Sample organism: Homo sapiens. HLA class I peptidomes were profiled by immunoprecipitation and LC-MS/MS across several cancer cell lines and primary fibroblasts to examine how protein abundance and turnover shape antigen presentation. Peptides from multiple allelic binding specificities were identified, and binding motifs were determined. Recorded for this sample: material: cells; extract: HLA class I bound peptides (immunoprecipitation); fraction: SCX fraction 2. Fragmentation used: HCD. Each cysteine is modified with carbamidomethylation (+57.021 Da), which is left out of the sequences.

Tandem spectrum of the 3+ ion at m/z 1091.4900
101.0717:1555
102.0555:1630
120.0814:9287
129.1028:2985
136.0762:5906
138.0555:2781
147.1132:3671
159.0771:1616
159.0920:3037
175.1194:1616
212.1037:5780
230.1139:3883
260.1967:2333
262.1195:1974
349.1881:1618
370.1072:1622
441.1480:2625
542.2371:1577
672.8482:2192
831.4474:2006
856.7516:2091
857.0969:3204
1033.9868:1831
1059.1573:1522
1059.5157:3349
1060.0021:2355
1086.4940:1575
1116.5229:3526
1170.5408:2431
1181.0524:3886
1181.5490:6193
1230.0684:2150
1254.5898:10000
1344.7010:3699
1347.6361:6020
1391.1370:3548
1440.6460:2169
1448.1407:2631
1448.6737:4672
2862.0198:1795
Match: ASAFN[Deamidated]SWFENAEEDLTDPVRCNSLEEIK
Reliability: 80%
Other possibilities: ASAFNSWFENAEEDLTDPVRCNSLEEIK with an M+1 precursor [10%]
Species: Homo sapiens
Ion assignments, assuming the first:
101.0717:1555 = n/a
102.0555:1630 = imm(E)
120.0814:9287 = imm(F)
129.1028:2985 = y1-H2O
136.0762:5906 = n/a
138.0555:2781 = n/a
147.1132:3671 = y1
159.0771:1616 = b2
159.0920:3037 = imm(W)
175.1194:1616 = n/a
212.1037:5780 = b3-H2O
230.1139:3883 = b3
260.1967:2333 = y2
262.1195:1974 = n/a
349.1881:1618 = n/a
370.1072:1622 = n/a
441.1480:2625 = n/a
542.2371:1577 = n/a
672.8482:2192 = y11²⁺
831.4474:2006 = n/a
856.7516:2091 = n/a
857.0969:3204 = n/a
1033.9868:1831 = n/a
1059.1573:1522 = n/a
1059.5157:3349 = y18²⁺
1060.0021:2355 = n/a
1086.4940:1575 = n/a
1116.5229:3526 = y19²⁺
1170.5408:2431 = n/a
1181.0524:3886 = y20²⁺
1181.5490:6193 = y20²⁺ iso1
1230.0684:2150 = n/a
1254.5898:10000 = y21²⁺
1344.7010:3699 = y11
1347.6361:6020 = y22²⁺
1391.1370:3548 = y23²⁺
1440.6460:2169 = n/a
1448.1407:2631 = n/a
1448.6737:4672 = y24²⁺
2862.0198:1795 = n/a